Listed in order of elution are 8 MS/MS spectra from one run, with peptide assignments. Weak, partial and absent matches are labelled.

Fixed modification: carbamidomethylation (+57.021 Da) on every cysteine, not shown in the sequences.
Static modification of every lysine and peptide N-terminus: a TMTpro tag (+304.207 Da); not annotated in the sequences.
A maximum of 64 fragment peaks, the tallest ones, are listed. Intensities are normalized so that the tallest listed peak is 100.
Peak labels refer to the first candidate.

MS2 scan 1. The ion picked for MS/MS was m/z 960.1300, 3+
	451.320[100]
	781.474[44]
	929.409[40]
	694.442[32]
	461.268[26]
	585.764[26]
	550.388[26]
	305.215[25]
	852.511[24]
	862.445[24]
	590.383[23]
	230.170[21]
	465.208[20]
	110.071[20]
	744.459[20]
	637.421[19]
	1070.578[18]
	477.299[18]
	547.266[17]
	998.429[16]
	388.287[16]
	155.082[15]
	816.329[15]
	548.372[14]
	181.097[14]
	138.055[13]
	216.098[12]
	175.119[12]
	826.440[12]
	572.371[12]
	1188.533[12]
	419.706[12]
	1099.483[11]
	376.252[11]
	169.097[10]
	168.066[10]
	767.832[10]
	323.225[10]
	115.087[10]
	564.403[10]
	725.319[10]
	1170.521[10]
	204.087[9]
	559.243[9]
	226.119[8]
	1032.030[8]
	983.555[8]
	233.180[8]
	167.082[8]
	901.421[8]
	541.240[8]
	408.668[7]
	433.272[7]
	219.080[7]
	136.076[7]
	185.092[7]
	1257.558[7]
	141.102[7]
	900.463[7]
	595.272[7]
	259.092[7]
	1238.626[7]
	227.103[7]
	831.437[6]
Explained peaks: y1 +K = 451.320; y2 +V = 550.388; y3 +S = 637.421; y4 +G = 694.442; y5 +S = 781.474; y6 +A = 852.511; y7 +M = 983.555; y8 +S = 1070.578; b2 +SS[+79.9663] = 559.243; b4 +PC = 816.329; b5 +L = 929.409; b8 +STA = 1188.533; b2-H3PO4 = 461.268; b2-H2O = 541.240; b5-H3PO4 = 831.437; b6-H2O = 998.429; b7-H2O = 1099.483; b8-H2O = 1170.521; b9-H2O = 1257.558; a5 = 901.421; internal SQ = 216.098; internal MS = 219.080; whole tag = 305.215
Peptide matches:
- SS[+79.9663]PCLSTASQMSSVSMASGSVK via the M+1 peak (85%)
- S[+79.9663]SPCLSTASQMSSVSMASGSVK via the M+1 peak (10%)
The doubt is over which residue is modified.
PTMs: phosphorylation on S2; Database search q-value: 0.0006; Protein: Calmodulin-regulated spectrin-associated protein 1 (CAMSAP1, Q5T5Y3); Observed mass: 2877.368 Da (M+1 peak); Residues whose order the peaks leave open: S1-S2, P3-C4, S6-A8, S9-V14

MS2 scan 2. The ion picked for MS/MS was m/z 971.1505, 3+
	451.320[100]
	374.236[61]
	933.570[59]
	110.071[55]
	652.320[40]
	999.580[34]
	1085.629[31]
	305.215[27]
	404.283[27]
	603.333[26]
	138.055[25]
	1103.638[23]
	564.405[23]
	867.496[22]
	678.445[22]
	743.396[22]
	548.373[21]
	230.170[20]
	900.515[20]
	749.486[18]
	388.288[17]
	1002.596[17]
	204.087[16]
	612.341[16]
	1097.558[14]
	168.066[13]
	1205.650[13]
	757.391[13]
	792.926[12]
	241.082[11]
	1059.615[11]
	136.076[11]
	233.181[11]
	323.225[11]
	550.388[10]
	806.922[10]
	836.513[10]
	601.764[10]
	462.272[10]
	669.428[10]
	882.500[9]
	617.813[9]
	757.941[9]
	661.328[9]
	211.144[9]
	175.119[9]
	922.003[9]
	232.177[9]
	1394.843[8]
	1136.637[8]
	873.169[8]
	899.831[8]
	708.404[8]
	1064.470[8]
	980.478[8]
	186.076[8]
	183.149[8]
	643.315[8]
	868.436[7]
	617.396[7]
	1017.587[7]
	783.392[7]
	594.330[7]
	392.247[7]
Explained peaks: y1 +K = 451.320; y2 +L = 564.405; y3 +N = 678.445; y4 +A = 749.486; y5 +S = 836.513; y6 +P = 933.570; b4 = 783.392; b7 +SQV = 1097.558; b8++ +H = 617.813; y7-H3PO4 = 1002.596; y8-H3PO4 = 1103.638; b6-H3PO4 = 900.515; b6-H2O = 980.478; b7-H3PO4 = 999.580; b8-H3PO4 = 1136.637; b9-H3PO4++ = 652.320; b11-H3PO4++ = 757.391; b12-H3PO4++ = 806.922; internal PL-CO = 183.149; internal PL = 211.144; H immonium = 110.071; whole tag = 305.215
Peptide matches:
- S[+79.9663]PTLSQVHS[+79.9663]PLVTS[+79.9663]PSANLK (80%)
- SPT[+79.9663]LSQVHS[+79.9663]PLVTS[+79.9663]PSANLK (15%)
The doubt is over which residue is modified.
Protein: B-cell CLL/lymphoma 9-like protein (BCL9L, Q86UU0); Observed mass: 2910.430 Da

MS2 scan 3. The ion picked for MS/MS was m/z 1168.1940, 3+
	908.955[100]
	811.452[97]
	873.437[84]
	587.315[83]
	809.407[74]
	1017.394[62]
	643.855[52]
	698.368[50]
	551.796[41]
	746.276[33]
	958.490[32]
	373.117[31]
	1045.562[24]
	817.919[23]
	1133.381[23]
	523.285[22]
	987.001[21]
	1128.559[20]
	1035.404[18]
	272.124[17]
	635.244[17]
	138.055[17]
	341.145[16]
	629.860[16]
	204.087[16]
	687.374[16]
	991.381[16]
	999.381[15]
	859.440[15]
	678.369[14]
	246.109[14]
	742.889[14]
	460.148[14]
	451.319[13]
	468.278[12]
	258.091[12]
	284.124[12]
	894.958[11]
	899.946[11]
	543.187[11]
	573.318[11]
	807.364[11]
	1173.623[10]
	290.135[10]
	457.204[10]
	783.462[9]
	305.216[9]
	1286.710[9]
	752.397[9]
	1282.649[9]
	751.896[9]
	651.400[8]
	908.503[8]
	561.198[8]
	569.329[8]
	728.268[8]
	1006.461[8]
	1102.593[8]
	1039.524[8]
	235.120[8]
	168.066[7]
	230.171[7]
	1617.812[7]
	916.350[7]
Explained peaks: y10 = 1133.381; b1 +Y = 468.278; b2 +T = 569.329; b3 +E = 698.368; b4 +L = 811.452; b5 +P = 908.503; b6 +H = 1045.562; b6++ = 523.285; b7 +G = 1102.593; b7++ = 551.796; b8 +A = 1173.623; b8++ = 587.315; b9 +I = 1286.710; b9++ = 643.855; b10++ +S = 687.374; b11++ +E = 751.896; b12 +D = 1617.812; b12++ = 809.407; b13++ +Q = 873.437; b14++ +A = 908.955; b15++ +V = 958.490; b16++ +G = 987.001; b19++ +PAD = 1128.559; y3-H2O = 290.135; y10-H3PO4 = 1035.404; b10-H2O++ = 678.369; b11-H2O++ = 742.889; b14-H2O++ = 899.946; a4 = 783.462; internal PH = 235.120; internal PC = 258.091; internal PAD = 284.124; internal GPAD = 341.145; internal PCD = 373.117; whole tag = 305.216; b11++ iso1 = 752.397
Peptide matches:
- YTELPHGAISEDQAVGPADIPCDS[+79.9663]TGQTST via the M+1 peak (25%)
- YTELPHGAISEDQAVGPADIPCDSTGQTS[+79.9663]T via the M+1 peak (25%)
- YTELPHGAISEDQAVGPADIPCDSTGQTST[+79.9663] via the M+1 peak (20%)
- YTELPHGAISEDQAVGPADIPCDSTGQT[+79.9663]ST via the M+1 peak (15%)
The doubt is over which residue is modified.
Protein: dCTP pyrophosphatase 1 (DCTPP1, Q9H773); Observed mass: 3501.560 Da (M+1 peak)

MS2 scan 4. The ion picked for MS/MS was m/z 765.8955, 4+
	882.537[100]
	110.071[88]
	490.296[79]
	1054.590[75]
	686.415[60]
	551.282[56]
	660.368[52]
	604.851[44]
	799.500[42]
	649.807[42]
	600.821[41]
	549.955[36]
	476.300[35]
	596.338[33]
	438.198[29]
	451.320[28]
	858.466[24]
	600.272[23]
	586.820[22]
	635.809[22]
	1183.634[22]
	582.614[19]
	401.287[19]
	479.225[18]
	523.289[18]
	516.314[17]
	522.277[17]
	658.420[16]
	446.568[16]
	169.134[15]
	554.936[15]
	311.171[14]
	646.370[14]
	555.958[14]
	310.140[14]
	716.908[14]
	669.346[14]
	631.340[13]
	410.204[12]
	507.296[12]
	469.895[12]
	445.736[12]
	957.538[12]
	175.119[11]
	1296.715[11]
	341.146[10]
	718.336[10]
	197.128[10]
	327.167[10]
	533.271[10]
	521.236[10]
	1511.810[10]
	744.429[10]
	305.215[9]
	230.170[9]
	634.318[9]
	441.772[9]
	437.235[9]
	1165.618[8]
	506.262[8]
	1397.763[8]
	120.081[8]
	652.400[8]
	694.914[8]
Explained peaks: y1 +R = 175.119; y3 +LI = 401.287; y4 +D = 516.314; y5 +D = 631.340; y6 +I = 744.429; y7 +N = 858.466; y8 +V = 957.538; y9 +P = 1054.590; y10 +E = 1183.634; y11 +I = 1296.715; y12 +T = 1397.763; y13 +N = 1511.810; b8++ = 600.272; b9++ +V = 649.807; b10++ +H = 718.336; b10+++ = 479.225; b12+++ +IN = 554.936; y10-H2O = 1165.618; b6-H3PO4++ = 445.736; b8-H3PO4++ = 551.282; b9-H3PO4++ = 600.821; b10-H3PO4++ = 669.346; internal PNV = 311.171; H immonium = 110.071; whole tag = 305.215
Peptide matches:
- DRSSS[+79.9663]APNVHINTIEPVNIDDLIR via the M+1 peak (40%)
- DRSS[+79.9663]SAPNVHINTIEPVNIDDLIR via the M+1 peak (35%)
- DRS[+79.9663]SSAPNVHINTIEPVNIDDLIR via the M+1 peak (25%)
The doubt is over which residue is modified.
Protein: Serine/threonine-protein kinase B-raf (BRAF, P15056); Observed mass: 3059.553 Da (M+1 peak)

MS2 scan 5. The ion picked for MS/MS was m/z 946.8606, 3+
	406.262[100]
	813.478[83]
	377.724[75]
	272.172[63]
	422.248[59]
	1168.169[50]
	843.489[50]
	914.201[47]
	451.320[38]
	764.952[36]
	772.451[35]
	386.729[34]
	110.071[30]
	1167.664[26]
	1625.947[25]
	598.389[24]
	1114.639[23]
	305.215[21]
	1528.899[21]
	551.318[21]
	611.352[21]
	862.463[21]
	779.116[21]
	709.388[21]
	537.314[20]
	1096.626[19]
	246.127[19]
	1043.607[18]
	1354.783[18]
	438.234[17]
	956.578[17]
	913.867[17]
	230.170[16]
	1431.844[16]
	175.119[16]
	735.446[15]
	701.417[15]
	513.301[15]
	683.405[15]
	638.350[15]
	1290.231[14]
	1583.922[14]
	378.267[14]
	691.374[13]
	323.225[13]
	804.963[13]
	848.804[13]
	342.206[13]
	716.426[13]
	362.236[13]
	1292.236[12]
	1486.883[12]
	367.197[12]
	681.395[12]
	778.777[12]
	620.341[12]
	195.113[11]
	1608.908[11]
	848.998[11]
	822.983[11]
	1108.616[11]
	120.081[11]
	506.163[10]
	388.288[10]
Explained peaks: y1 +R = 175.119; y2 +P = 272.172; y16++ = 862.463; b1 +T = 406.262; b4 +PPT = 701.417; b5 +A = 772.451; b6 +A = 843.489; b7 +L = 956.578; b8 +S = 1043.607; b9 +A = 1114.639; y5-H3PO4 = 537.314; y11-H3PO4 = 1108.616; y12-H3PO4++ = 611.352; y14-H3PO4 = 1431.844; y14-H3PO4++ = 716.426; y15-H3PO4 = 1528.899; y15-H3PO4++ = 764.952; y16-H3PO4 = 1625.947; y16-H3PO4++ = 813.478; y17-H3PO4++ = 848.998; y24-H3PO4++ = 1167.664; b4-H2O = 683.405; b9-H2O = 1096.626; a1 = 378.267; parent-H3PO4+++ = 913.867; internal PP = 195.113; internal PPTA = 367.197; internal PPTAA = 438.234; internal PPTAAL = 551.318; whole tag = 305.215; parent-H3PO4+++ iso1 = 914.201; y24-H3PO4++ iso1 = 1168.169
Peptide matches:
- TPPTAALSAPPPLISTLGGRPVS[+79.9663]PR via the M+1 peak (98%)
PTMs: phosphorylation on S23; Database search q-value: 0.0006; Protein: Autism susceptibility gene 2 protein (AUTS2, Q8WXX7); Observed mass: 2837.560 Da (M+1 peak); Residues whose order the peaks leave open: P2-T4, P10-S23

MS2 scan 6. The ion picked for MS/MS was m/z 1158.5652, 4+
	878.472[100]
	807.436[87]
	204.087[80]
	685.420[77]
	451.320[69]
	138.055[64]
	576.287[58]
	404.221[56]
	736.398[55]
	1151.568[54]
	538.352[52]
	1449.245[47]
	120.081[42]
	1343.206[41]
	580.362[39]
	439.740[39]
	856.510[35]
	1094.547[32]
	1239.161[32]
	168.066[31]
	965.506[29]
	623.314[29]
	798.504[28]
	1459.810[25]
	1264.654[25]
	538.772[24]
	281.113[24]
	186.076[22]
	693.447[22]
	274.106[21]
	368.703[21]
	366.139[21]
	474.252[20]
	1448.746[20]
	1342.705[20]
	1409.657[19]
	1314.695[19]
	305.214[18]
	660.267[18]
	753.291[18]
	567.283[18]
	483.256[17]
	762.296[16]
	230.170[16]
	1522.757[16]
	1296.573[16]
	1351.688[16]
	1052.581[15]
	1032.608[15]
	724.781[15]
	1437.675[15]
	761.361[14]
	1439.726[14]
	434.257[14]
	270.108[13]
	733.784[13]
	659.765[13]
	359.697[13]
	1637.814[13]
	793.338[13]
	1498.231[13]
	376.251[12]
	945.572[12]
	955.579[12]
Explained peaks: y1 +K = 451.320; y2 +S = 538.352; y3 +F = 685.420; y4 +I = 798.504; y5 +F = 945.572; y6 +S = 1032.608; y11 = 1459.810; b1 +A = 376.251; b3 +CS = 623.314; b4 +L = 736.398; b5 +A = 807.436; b6 +A = 878.472; b7 +S = 965.506; b8 +E = 1094.547; b9 +G = 1151.568; b10 +L = 1264.654; b11 +S = 1351.688; b14 +SAQ = 1637.814; y17-H3PO4++ = 1052.581; y23-H3PO4++ = 1342.705; y25-H3PO4++ = 1448.746; internal PN[+0.9840]G = 270.108; F immonium = 120.081; whole tag = 305.214; y23-H3PO4++ iso1 = 1343.206; y25-H3PO4++ iso1 = 1449.245
Peptide matches:
- ACSLAASEGLSSAQPN[+0.9840]GPPEAEPRPPQS[+79.9663]PASTASFIFSK (85%)
PTMs: deamidation on N16 and phosphorylation on S28; Protein: NHS-like protein 3 (NHSL3, Q9P206); Observed mass: 4630.232 Da; Residues whose order the peaks leave open: C2-S3, S12-Q14, P15-S28, P29-A33

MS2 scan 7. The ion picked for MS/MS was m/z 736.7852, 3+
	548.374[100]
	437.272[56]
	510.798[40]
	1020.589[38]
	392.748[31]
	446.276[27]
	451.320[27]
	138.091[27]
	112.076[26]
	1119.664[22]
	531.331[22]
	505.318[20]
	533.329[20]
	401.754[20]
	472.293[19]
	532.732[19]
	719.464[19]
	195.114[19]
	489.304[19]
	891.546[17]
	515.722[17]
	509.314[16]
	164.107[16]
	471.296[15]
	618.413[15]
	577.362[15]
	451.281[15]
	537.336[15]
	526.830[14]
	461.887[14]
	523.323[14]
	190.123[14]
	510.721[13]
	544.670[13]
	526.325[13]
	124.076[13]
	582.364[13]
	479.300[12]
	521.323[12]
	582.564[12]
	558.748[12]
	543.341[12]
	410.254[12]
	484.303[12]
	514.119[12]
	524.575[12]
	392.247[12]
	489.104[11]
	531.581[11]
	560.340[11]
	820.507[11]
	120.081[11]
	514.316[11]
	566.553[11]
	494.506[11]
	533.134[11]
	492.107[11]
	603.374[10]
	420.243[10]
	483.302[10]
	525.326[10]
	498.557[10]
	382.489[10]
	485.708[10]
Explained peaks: y1 +K = 451.320; y2 +P = 548.374; y5++ +TEI = 446.276; b1 +S = 392.247; b3 +LL = 618.413; b4 +T = 719.464; b5 +T = 820.507; b6 +A = 891.546; b7 +E = 1020.589; b8 +V = 1119.664; y5-H2O++ = 437.272
Peptide matches:
- SLLTTAEVVVTEIPK (99%)
PTMs: only the fixed ones; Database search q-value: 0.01; Protein: 60 kDa heat shock protein, mitochondrial (HSPD1, P10809); Observed mass: 2207.334 Da; Peptide ends: one end was not made by the enzyme; Residues whose order the peaks leave open: T11-I13

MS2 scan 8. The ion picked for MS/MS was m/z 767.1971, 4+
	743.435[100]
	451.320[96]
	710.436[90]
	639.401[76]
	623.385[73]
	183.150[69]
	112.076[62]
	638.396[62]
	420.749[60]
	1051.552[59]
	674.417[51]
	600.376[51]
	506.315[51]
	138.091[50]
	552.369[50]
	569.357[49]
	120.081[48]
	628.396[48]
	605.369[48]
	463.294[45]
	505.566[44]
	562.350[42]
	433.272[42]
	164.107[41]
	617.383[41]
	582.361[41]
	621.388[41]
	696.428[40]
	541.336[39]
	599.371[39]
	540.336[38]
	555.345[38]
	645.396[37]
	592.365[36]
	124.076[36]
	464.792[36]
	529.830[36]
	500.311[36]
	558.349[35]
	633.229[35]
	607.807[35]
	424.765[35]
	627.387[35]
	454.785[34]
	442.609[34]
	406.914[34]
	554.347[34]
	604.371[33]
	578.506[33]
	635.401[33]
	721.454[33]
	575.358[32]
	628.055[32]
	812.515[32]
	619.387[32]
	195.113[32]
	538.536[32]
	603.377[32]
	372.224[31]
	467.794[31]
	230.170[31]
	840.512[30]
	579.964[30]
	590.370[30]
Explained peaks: y1 +K = 451.320; y2 +T = 552.369; y3 +S = 639.401; y4 +A = 710.436; y11++ = 696.428; b1 +Q = 433.272; b3 +LQ = 674.417; b6 +S[+79.9663]PL = 1051.552; y3-H2O = 621.388; b4-H3PO4 = 743.435; internal PLPLPT = 619.387
Peptide matches:
- QLQS[+79.9663]PLPLPTTLPLLSASIASTK via the M+1 peak (90%)
PTMs: phosphorylation on S4; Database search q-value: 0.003; Protein: DmX-like protein 2 (DMXL2, Q8TDJ6); Observed mass: 3064.759 Da (M+1 peak); Residues whose order the peaks leave open: L2-Q3, S4-L6, P7-L12, P13-I19

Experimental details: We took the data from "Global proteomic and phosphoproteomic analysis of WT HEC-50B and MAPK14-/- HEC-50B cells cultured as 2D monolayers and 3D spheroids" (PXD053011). The sample is from Homo sapiens. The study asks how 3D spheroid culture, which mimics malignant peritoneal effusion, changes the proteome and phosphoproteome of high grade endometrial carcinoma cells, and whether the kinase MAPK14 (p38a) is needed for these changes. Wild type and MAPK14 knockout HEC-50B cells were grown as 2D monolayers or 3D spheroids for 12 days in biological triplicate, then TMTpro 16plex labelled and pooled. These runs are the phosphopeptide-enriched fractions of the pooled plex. Sample details: strain: HEC-50B; material: cells; time: 12 days culture; extract: phosphopeptides (Fe-NTA enrichment); mixed conditions: wild type and MAPK14 knockout, 2D monolayer and 3D spheroid; fraction: 1. Digestion was done with trypsin. The mass spectrometer used was Orbitrap Exploris 480, with HCD as the fragmentation method.